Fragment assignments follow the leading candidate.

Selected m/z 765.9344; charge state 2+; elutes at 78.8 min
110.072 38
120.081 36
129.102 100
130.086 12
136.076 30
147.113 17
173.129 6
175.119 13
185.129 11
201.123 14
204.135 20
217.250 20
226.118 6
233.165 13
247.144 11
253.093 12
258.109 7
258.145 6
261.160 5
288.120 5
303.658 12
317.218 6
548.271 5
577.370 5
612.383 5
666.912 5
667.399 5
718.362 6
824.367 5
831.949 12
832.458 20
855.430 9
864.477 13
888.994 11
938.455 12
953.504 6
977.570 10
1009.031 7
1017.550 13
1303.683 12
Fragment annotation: imm(F) (120.08) | y1-H2O (129.10) | y1-NH3 (130.09) | imm(Y) (136.08) | y1 (147.11) | y2 (204.14) | int. SAE (288.12) | y3 (317.22) | y5 (577.37) | y8 (864.48) | y9 (977.57) | y11 (1303.68)
Best hit: KVYYISAEFLIGK
Assignment confidence: secure
Mods: none | Formula: C75H115N15O19 | Calculated monoisotopic mass: 1529.8494 Da | Share of listed intensity explained: 48% | Bonds covered: 7 of 12 | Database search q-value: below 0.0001 | From protein: Alpha-1,4 glucan phosphorylase (glgP, A0AAX1K2T9) | Protein's organism: Streptococcus mutans | Order not shown by the fragments: K1-V2, S6-E8, F9-L10

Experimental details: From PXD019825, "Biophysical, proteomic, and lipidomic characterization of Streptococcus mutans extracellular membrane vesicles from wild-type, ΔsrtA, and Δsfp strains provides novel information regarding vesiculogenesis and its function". The analysed material came from Streptococcus mutans serotype C. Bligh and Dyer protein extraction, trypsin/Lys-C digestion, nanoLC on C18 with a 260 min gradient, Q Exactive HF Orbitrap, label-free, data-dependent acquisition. Conditions of this sample: material: cytoplasmic membrane; medium: Terleckyj defined medium; genotype: wild type. Digest: trypsin. Spectra from Q Exactive HF.